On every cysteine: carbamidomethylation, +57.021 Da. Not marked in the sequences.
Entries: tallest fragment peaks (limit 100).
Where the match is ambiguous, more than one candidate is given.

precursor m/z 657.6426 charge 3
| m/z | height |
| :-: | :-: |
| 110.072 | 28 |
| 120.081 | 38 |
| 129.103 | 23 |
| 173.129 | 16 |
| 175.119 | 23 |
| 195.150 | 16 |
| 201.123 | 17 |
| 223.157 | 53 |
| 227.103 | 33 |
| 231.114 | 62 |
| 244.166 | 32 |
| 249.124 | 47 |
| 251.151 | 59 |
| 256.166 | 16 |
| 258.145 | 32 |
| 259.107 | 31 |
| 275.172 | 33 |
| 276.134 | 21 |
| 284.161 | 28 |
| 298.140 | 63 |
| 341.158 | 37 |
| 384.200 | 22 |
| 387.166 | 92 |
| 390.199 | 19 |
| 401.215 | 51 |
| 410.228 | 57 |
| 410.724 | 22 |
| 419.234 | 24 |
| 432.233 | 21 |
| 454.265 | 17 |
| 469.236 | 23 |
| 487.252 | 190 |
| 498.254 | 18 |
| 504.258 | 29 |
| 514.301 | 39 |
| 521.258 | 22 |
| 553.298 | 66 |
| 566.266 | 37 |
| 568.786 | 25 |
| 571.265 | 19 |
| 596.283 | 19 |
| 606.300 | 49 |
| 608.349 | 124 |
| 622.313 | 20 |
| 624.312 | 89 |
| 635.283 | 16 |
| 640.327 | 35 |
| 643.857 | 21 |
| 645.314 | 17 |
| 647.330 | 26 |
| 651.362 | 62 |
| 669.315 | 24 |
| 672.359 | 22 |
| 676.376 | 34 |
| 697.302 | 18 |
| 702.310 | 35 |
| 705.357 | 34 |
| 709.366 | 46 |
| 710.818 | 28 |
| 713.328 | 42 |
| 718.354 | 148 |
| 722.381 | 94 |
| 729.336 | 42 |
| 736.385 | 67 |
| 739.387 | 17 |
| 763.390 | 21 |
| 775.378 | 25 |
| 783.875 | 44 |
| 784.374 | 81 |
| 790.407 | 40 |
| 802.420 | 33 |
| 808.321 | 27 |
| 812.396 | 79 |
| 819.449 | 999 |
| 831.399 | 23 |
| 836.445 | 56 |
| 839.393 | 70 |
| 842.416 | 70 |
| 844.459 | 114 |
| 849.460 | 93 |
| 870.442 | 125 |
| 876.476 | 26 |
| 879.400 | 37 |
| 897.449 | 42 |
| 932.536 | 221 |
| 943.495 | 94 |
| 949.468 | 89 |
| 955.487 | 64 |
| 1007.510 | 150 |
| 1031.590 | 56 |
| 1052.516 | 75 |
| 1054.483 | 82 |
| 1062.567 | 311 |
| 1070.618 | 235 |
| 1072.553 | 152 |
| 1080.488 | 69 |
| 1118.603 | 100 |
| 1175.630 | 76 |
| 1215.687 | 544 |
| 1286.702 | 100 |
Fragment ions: 275.172 y(2), 390.199 y(3), 487.252 y(4), 624.312 y(5), 870.442 y(7), 1007.510 y(8), 504.258 y(8)++, 718.354 y(12)++, 783.875 y(13)++, 129.103 y(1)-H2O, 258.145 y(2)-NH3, 606.300 y(5)-H2O, 839.393 y(14)-NH3++, 259.107 b(2)-H2O, 387.166 b(3)-H2O, 249.124 a(2), 110.072 immonium H, 120.081 immonium F, 784.374 y(13)++ 13C
Leading candidate: EFQMGEIEHFVHPDQK
Probability: 0.99
Also possible: none close
Molecular formula: C88H127N23O27S
Calculated monoisotopic mass: 1969.8992 Da
Precursor mass error: +3.4 ppm
Intensity explained: 19%
Source protein: glycine--tRNA ligase (BN1205_077460, B9QBW5)
Location: 383-398
Measured neutral mass: 1969.906 Da

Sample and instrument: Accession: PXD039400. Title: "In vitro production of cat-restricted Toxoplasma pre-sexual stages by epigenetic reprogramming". Species listed for the study: Homo sapiens and Toxoplasma gondii RH. The sample: strain: RH AP2XII-1 mAID / AP2XI-2 mAID; material: infected human foreskin fibroblast cells; genotype: AP2XII-1 and AP2XI-2 conditional double knockdown (auxin-inducible degron); treatment: indole-3-acetic acid (AP2 depletion); time: 48 h; medium: DMEM with 10% fetal bovine serum. Digested with trypsin. Which instrument? Q Exactive HF.